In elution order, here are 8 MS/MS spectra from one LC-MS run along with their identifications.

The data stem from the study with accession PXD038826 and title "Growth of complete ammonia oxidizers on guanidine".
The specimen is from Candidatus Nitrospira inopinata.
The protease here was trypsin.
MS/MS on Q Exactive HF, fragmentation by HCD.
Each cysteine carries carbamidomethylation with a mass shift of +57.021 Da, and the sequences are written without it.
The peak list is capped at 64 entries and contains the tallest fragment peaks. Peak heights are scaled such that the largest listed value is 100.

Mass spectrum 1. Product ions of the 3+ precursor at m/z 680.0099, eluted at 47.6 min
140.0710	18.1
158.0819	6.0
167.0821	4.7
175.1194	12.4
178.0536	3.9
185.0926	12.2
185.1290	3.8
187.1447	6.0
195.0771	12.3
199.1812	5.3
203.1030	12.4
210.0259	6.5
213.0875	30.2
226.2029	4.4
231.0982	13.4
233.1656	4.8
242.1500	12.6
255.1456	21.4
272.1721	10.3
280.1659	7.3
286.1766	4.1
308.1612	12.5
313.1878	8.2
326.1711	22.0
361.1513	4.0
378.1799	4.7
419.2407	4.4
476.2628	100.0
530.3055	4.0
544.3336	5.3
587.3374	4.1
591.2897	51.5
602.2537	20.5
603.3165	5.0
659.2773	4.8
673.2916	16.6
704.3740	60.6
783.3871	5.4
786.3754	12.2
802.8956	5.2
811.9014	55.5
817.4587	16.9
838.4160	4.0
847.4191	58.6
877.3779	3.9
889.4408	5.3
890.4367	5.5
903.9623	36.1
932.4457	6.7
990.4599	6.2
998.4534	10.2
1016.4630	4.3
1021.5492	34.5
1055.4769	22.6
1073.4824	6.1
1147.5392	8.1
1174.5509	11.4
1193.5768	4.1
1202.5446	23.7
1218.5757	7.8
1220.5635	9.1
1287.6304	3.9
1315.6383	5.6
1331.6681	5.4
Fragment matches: y1 +R = 175.1194, y2 +P = 272.1721, y3 +F = 419.2407, y4 +G = 476.2628, y5 +D = 591.2897, y6 +L = 704.3740, y7 +I = 817.4587, y9 +GF = 1021.5492, y14++ = 783.3871, y15++ +G = 811.9014, y16++ +A = 847.4191, y17++ +L = 903.9623, b2 +ET = 231.0982, b10 = 1016.4630, b11 +G = 1073.4824, b12 +F = 1220.5635, y2-NH3 = 255.1456, y15-H2O++ = 802.8956, y16-H2O++ = 838.4160, b2-H2O = 213.0875, b3-H2O = 326.1711, b10-H2O = 998.4534, b11-H2O = 1055.4769, b12-H2O = 1202.5446, b13-H2O = 1315.6383, a2 = 203.1030, LA internal = 185.1290, LAG internal = 242.1500, TLA internal = 286.1766
Leading candidate: ETLAGSREGN(+0.98)GFILDGFPR as its M+1 isotope
P(correct): 90%

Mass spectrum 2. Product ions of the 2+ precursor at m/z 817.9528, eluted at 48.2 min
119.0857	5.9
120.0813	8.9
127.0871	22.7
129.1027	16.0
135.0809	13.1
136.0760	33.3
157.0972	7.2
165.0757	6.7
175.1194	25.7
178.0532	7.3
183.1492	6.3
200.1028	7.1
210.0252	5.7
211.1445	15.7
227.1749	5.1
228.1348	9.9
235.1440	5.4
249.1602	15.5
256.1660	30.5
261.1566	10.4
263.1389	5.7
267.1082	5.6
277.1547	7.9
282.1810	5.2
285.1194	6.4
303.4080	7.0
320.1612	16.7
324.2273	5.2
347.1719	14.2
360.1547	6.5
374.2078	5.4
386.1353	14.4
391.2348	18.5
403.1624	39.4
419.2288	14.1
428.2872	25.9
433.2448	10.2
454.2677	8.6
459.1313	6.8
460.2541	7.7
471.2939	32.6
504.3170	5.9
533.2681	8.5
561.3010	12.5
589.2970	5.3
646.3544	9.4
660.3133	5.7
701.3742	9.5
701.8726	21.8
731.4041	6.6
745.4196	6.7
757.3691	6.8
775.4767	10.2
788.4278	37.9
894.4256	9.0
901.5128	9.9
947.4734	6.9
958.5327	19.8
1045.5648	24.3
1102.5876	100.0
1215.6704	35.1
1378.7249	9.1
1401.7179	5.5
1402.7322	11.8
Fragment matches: y1 +R = 175.1194, y5 = 561.3010, y7 +GL = 731.4041, y8 +G = 788.4278, y9 +I = 901.5128, y10 +G = 958.5327, y11 +S = 1045.5648, y12 +G = 1102.5876, y13 +I = 1215.6704, y14 +Y = 1378.7249, b2 +VG = 157.0972, b3 +V = 256.1660, b4 +Y = 419.2288, a2 = 129.1027, a4 = 391.2348, GIG internal = 228.1348, VY-CO internal = 235.1440, YI-CO internal = 249.1602, VY internal = 263.1389, YI internal = 277.1547, GVY internal = 320.1612, GVYI internal = 433.2448, immonium Y = 136.0760
Leading candidate: VGVYIGSGIGGLGSIER as its M+1 isotope
P(correct): 99%

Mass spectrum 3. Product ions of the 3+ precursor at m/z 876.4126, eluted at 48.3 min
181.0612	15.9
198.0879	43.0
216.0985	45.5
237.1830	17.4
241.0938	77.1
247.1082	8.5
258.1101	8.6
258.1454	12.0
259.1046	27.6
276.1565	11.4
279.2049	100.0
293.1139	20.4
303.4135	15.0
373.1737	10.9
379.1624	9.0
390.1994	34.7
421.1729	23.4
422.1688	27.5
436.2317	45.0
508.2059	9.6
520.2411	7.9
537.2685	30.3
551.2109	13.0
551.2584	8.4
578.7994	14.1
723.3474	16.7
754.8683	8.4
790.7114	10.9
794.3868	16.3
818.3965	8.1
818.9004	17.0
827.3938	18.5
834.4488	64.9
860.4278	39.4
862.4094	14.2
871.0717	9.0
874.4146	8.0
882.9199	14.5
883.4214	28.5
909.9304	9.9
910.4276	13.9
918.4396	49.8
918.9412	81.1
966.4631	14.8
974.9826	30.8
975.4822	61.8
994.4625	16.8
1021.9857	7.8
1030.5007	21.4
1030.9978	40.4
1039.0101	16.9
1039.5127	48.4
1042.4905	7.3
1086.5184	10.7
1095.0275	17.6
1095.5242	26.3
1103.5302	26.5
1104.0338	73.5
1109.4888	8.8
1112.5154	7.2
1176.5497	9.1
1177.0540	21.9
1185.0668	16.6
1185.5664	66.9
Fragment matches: y2 +EK = 276.1565, y3 +N = 390.1994, y4 +F = 537.2685, y5 +W = 723.3474, y6 +A = 794.3868, y8 +AE = 994.4625, y9 +D = 1109.4888, y13++ = 818.3965, y14++ +E = 882.9199, y15++ +A = 918.4396, y16++ +L = 974.9826, y17++ +Q = 1039.0101, y18++ +E = 1103.5302, y19++ +Y = 1185.0668, b2 +(+43.01)-SQ = 259.1046, b3 +Y = 422.1688, b4 +E = 551.2109, b19++ = 1176.5497, y2-H2O = 258.1454, y3-NH3 = 373.1737, y4-NH3 = 520.2411, y14-NH3++ = 874.4146, y15-NH3++ = 909.9304, y16-NH3++ = 966.4631, y17-NH3++ = 1030.5007, y18-NH3++ = 1095.0275, b2-H2O = 241.0938, QYE internal = 421.1729, y14++ 13C = 883.4214, y15-NH3++ 13C = 910.4276, y15++ 13C = 918.9412, y16++ 13C = 975.4822, y17-NH3++ 13C = 1030.9978, y18-NH3++ 13C = 1095.5242, b19++ 13C = 1177.0540
Leading candidate: (+43.01)-SQYEQLAEQNRKDAEAWFNEK
P(correct): 90%

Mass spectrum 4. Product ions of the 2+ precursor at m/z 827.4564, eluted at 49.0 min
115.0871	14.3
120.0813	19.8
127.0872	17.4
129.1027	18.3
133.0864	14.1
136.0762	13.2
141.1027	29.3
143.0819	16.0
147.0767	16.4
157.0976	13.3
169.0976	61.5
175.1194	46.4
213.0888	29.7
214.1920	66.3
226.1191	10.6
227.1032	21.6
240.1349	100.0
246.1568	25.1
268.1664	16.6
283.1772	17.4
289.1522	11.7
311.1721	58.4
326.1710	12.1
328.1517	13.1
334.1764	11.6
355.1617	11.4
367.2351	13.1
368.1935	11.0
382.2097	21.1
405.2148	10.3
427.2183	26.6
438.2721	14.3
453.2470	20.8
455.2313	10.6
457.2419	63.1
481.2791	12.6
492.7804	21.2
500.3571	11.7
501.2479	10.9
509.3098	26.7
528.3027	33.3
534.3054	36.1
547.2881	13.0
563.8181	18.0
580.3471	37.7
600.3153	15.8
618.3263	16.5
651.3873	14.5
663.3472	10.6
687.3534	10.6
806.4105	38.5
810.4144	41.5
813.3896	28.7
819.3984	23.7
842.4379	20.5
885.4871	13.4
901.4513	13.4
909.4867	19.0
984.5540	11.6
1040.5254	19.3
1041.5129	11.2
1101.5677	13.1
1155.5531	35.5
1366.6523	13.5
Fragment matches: y2 +GA = 147.0767, y4 +AA = 289.1522, y6 +PA = 457.2419, b4 = 405.2148, b6 +AA = 547.2881, b7 +A = 618.3263, b10 +PVA = 885.4871, b11 +V = 984.5540, b7-H2O = 600.3153, immonium F = 120.0813
Leading candidate: FGVTAAAPVAVAAAPAAAGA
P(correct): 90%

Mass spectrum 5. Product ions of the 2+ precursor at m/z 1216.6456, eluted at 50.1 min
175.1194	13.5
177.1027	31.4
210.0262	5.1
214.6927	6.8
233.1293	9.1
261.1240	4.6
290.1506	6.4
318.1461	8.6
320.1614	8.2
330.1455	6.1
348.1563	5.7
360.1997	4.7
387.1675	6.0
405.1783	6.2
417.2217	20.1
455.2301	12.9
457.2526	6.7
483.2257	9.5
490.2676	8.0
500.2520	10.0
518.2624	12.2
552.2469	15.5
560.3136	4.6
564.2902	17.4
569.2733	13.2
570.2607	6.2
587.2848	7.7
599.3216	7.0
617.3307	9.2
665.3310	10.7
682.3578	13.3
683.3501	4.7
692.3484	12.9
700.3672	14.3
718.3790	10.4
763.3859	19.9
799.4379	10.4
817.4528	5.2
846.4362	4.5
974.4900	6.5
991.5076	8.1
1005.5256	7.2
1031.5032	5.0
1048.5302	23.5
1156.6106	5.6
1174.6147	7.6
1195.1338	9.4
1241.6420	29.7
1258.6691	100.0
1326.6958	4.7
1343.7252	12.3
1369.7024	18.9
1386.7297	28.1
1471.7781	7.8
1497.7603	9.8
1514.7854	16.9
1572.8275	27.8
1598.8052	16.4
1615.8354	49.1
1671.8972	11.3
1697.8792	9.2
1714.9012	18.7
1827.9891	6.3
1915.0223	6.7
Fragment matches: y1 +R = 175.1194, y3 +GQ = 360.1997, y4 +G = 417.2217, y5 +F = 564.2902, y6 +Q = 692.3484, y7 +A = 763.3859, y9 +GK(+43.01) = 991.5076, y10 +G = 1048.5302, y12 +PL = 1258.6691, y13 +Q = 1386.7297, y14 +Q = 1514.7854, y15 +T = 1615.8354, y16 +V = 1714.9012, y17 +L = 1827.9891, y18 +S = 1915.0223, b5 = 518.2624, b7 +SL = 718.3790, b8 +V = 817.4528, b11 +TQQ = 1174.6147, y9-NH3 = 974.4900, y10-NH3 = 1031.5032, y12-NH3 = 1241.6420, y13-NH3 = 1369.7024, y14-NH3 = 1497.7603, y15-NH3 = 1598.8052, y16-NH3 = 1697.8792, b5-H2O = 500.2520, b6-H2O = 587.2848, b7-H2O = 700.3672, b8-H2O = 799.4379, b11-H2O = 1156.6106, a5 = 490.2676, PY-CO internal = 233.1293, PY internal = 261.1240, GPY internal = 318.1461, PYS-H2O internal = 330.1455, PYS internal = 348.1563, GPYS internal = 405.1783, PYSLV internal = 560.3136
Leading candidate: SIGPYSLVTQQPLGGK(+43.01)AQFGGQR
P(correct): 90%

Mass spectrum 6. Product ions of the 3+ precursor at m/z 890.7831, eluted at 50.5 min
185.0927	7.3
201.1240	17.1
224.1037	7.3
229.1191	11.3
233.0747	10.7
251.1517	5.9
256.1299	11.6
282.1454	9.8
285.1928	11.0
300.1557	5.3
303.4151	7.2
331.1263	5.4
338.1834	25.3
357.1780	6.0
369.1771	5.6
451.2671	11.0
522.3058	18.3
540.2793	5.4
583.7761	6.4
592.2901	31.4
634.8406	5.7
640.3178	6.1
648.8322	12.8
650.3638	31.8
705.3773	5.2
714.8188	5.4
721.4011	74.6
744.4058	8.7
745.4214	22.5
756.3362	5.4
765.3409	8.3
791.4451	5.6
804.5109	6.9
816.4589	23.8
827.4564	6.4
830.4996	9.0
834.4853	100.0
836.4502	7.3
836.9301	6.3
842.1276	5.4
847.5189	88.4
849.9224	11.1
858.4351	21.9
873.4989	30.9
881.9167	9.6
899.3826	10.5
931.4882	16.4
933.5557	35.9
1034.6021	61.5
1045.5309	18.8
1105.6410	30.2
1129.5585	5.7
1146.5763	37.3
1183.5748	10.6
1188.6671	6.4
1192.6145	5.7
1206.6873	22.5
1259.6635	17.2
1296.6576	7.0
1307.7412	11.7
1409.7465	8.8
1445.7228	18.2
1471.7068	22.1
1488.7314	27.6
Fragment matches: y2 +YR = 338.1834, y3 +I = 451.2671, y4 +A = 522.3058, y5 +Q = 650.3638, y6 +A = 721.4011, y7 +L = 834.4853, y8 +V = 933.5557, y9 +T = 1034.6021, y10 +A = 1105.6410, y11 +T = 1206.6873, y12 +T = 1307.7412, b2 +EV = 229.1191, b3 +A = 300.1557, y11-H2O = 1188.6671, b3-H2O = 282.1454, b4-H2O = 369.1771, b5-H2O = 540.2793, a2 = 201.1240, GDGT internal = 331.1263
Leading candidate: EVASK(+43.01)TSDTAGDGTTTATVLAQAIYR
P(correct): 90%

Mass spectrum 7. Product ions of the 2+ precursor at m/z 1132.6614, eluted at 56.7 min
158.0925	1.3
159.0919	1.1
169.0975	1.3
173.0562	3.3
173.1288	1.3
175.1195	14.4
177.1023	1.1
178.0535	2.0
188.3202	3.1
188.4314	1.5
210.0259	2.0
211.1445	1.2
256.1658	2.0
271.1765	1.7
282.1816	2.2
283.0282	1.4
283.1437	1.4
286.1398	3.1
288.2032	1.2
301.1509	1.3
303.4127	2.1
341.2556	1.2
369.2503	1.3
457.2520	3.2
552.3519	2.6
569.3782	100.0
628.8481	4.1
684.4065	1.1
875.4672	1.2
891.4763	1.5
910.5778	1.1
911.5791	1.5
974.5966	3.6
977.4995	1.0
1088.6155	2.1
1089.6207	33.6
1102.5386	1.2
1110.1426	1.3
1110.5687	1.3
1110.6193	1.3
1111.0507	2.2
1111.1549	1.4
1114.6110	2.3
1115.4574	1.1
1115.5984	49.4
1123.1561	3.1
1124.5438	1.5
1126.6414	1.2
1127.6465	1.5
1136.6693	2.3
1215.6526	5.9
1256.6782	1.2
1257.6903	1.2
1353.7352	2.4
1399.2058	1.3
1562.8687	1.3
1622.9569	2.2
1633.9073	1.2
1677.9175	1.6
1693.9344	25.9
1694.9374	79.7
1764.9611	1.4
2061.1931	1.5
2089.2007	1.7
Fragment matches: y1 +R = 175.1195, y2 +L = 288.2032, y5 +PAL = 569.3782, y8 +ILD = 910.5778, y10 +PE = 1136.6693, b3 +VGV = 256.1658, b4 +I = 369.2503, b7 +LMA = 684.4065, b11 = 1126.6414, b16 = 1693.9344, y1-NH3 = 158.0925, y2-NH3 = 271.1765, y5-NH3 = 552.3519, y19-NH3 = 2089.2007, a4 = 341.2556, PAL internal = 282.1816, y8 13C = 911.5791, b11 13C = 1127.6465, b16 13C = 1694.9374
Leading candidate: VGVILMAATNRPEILDPALLR as its M+2 isotope
P(correct): 90%

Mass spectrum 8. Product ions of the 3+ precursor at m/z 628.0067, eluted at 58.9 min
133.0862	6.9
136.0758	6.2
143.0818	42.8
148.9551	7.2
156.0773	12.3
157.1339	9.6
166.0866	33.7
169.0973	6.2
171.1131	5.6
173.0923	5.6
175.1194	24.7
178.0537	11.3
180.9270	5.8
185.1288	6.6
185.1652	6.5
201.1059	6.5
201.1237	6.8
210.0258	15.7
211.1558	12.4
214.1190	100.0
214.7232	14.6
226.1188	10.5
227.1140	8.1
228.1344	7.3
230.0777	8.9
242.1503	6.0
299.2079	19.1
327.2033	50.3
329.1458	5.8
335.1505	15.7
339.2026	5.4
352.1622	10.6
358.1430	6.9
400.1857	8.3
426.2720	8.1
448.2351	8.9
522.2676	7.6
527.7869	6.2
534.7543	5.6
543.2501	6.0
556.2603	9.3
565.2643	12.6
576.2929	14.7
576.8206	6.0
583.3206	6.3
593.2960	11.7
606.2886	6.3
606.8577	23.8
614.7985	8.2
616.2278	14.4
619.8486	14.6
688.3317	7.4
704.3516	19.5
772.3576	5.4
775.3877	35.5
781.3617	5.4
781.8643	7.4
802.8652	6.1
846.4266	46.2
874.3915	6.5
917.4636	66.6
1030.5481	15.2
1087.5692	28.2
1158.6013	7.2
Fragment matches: y1 +R = 175.1194, y2 +C = 335.1505, y3 +L = 448.2351, y4 +Q = 576.2929, y5 +Q = 704.3516, y6 +A = 775.3877, y7 +A = 846.4266, y8 +A = 917.4636, y9 +L = 1030.5481, y10 +G = 1087.5692, y11 +A = 1158.6013, b1 +(+43.01)-V = 143.0818, b2 +A = 214.1190, b3 +I = 327.2033, b4 +V = 426.2720, a3 = 299.2079, AI-CO internal = 157.1339, PA internal = 169.0973, GL internal = 171.1131, AI internal = 185.1288, GPA internal = 226.1188, QL internal = 242.1503, PAGL internal = 339.2026
Leading candidate: (+43.01)-VAIVGSGPAGLAAAQQLCR
P(correct): 90%